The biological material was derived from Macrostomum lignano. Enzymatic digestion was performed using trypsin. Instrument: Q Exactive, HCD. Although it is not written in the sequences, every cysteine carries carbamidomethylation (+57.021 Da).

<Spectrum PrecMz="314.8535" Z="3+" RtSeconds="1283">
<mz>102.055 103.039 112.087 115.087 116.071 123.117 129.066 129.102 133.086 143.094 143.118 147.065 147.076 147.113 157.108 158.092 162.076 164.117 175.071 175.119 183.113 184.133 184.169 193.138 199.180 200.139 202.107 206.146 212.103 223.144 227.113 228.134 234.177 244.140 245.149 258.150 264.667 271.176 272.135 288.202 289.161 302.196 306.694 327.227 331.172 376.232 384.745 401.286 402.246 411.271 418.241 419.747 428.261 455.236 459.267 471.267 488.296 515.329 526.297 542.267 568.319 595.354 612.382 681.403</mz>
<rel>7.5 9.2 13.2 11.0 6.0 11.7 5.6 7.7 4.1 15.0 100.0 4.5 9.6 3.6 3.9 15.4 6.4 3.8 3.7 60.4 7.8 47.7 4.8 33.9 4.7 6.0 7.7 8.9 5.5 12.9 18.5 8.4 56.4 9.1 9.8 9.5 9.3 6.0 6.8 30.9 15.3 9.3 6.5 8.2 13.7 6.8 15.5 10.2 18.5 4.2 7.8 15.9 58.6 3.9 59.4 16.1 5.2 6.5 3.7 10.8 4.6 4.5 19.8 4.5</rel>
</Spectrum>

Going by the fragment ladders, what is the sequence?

The precursor has m/z 314.8535 and charge 3+, which gives a neutral mass of 941.539 Da.

y fragments, read from the C-terminus, starting with one water and one proton (19.018):
y1 175.119: +156.101 = R
y2 288.202: +113.083 = L/I
y3 401.286: +113.084 = L/I
y4 515.329: +114.043 = N
y5 612.382: +97.053 = P
Subtracting the last y ion from MH+: 330.16 = a gap of unknown composition

Reading the b ions from the N-terminus, with a proton (1.007) as the start:
b2 175.071: +174.064 = tentatively S + S
b3 331.172: +156.101 = R
b5 542.267: +211.095 = a gap (could be N + P, in either order)
From the last b ion to the whole peptide (MH+, less water): 382.27 = a gap of unknown composition

Sequence with mass gaps: [174.064]RPNLLR. Each L may be isoleucine.

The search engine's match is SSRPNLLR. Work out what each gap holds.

- SS: calculated 174.064, observed 174.064
The whole peptide comes to 941.541 Da, against 941.539 measured.

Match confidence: near certain, 99%
Peak labels: Imm-R-NH3 at 112.087, a2+ at 147.076, y1-H2O+ at 157.108, y1-NH3+ at 158.092, b2+ at 175.071, y1+ at 175.119, y2-NH3+ at 271.176, y2+ at 288.202, y5++ at 306.694, b3+ at 331.172, y6-NH3++ at 376.232, y6++ at 384.745, y3+ at 401.286, y7-NH3++ at 419.747, y7++ at 428.261, internal-SRPN at 455.236, y4+ at 515.329, b5+ at 542.267, y5-NH3+ at 595.354, y5+ at 612.382